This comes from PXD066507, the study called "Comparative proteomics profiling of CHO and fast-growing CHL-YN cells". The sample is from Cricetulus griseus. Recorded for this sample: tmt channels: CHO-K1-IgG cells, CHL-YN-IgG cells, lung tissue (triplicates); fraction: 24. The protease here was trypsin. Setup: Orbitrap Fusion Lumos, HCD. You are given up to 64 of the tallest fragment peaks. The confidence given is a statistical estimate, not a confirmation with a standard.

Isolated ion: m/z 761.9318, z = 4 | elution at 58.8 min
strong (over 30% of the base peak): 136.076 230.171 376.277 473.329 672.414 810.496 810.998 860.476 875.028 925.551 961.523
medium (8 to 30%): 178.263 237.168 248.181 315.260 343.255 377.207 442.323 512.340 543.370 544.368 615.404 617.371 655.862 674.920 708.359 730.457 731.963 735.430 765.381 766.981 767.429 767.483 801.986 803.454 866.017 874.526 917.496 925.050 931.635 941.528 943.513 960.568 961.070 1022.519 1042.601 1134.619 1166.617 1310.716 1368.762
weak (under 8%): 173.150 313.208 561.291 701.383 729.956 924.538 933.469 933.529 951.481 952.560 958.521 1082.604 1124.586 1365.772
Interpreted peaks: 376.277: y1, 931.635: y4, 544.368: y5^2, 674.920: y8^2, 766.981: y10^2, 810.496: y11^2, 874.526: y12^2, 925.050: y13^2, 960.568: y14^2, 343.255: b1, 442.323: b2, 543.370: b3, 672.414: b4, 803.454: b5, 860.476: b6, 961.523: b7, 1124.586: b8, 801.986: y11-NH3^2, 866.017: y12-NH3^2, 943.513: b7-H2O, 315.260: a1, 933.529: a7, 136.076: immonium Y, 230.171: intact tag, 767.483: y10^2 iso1, 810.998: y11^2 iso1, 875.028: y12^2 iso1, 925.551: y13^2 iso1, 961.070: y14^2 iso1
Putative peptide: [+229.1629]-LVTEMGTYATQSALSSSRPTK[+229.1629]K[+229.1629] with an M+1 precursor, 0.90
PTMs: a TMT 6/10/11-plex tag on the N-terminus, a TMT 6/10/11-plex tag on K21 and a TMT 6/10/11-plex tag on K22; Elemental formula: C124[13C]12H230N31[15N]3O41S; Intensity explained: 60%